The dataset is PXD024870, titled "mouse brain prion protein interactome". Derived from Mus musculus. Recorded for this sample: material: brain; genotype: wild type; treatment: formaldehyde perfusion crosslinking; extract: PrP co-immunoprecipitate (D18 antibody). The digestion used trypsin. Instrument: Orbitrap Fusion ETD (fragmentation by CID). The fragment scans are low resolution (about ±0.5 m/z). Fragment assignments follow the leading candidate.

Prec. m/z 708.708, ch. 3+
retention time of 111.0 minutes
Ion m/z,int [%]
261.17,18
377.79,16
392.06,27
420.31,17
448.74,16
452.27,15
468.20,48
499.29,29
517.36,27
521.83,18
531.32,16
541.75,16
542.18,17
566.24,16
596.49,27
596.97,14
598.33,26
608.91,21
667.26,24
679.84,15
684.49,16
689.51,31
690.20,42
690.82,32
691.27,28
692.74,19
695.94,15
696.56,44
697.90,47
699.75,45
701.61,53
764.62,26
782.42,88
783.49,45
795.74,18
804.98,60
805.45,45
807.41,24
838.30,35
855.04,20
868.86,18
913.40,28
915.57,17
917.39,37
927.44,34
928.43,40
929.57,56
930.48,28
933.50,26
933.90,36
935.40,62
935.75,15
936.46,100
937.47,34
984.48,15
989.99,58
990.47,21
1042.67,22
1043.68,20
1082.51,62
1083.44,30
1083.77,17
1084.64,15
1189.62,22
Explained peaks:
y8²⁺: 468.20
b5: 499.29
b10²⁺: 521.83
y9²⁺: 541.75
y10²⁺: 598.33
b8: 782.42
b8 iso1: 783.49
y7: 838.30
b16²⁺: 868.86
b9: 929.57
b9 iso1: 930.48
y17²⁺: 933.90
y8: 935.40
y18²⁺: 984.48
b18²⁺: 989.99
b10: 1042.67
y9: 1082.51
y9 iso1: 1083.44
b11: 1189.62
Peptide call: RTVAAPSVFIFPPSDEQLK, carrying a sodium ion in place of a proton (+21.982 Da) at an undetermined site
How sure: 90%
Neutral mass: 2123.102 Da